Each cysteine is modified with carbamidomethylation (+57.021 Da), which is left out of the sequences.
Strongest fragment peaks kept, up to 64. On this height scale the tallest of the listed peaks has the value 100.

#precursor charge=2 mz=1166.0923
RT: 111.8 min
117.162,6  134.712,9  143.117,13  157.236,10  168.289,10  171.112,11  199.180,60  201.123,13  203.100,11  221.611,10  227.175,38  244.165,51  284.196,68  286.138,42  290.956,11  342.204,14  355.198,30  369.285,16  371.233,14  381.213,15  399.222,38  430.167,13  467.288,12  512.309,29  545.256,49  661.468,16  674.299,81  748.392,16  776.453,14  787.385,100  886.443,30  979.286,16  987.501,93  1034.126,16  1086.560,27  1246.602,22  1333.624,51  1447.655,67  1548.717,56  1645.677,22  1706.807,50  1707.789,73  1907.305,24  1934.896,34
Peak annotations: 143.117 IG-CO internal | 171.112 IG internal | 199.180 a2 | 201.123 VT internal | 227.175 b2 | 244.165 y2 | 284.196 b3 | 286.138 GID internal | 342.204 IDL internal | 355.198 y3-H2O | 399.222 IGID internal | 512.309 b5 | 545.256 y5 | 674.299 y6 | 787.385 y7 | 886.443 y8 | 987.501 y9 | 1086.560 y10 | 1246.602 y11 | 1333.624 y12 | 1447.655 y13 | 1548.717 y14 | 1706.807 y16 | 1934.896 y18
Proposed peptide: IIGIDLGTTNSCVTVLEGDEPK
Match probability: 0.99
Other candidates: none close
Mods: only the fixed ones; Formula: C99H167N25O37S; Share of listed intensity explained: 76%; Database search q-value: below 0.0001; Precursor neutral mass: 2330.170 Da

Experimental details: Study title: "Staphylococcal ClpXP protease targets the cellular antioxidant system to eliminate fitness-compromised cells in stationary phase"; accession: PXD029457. Origin (species): Staphylococcus aureus. Peptides were produced with trypsin as the protease. The instrument used was Orbitrap Fusion Lumos.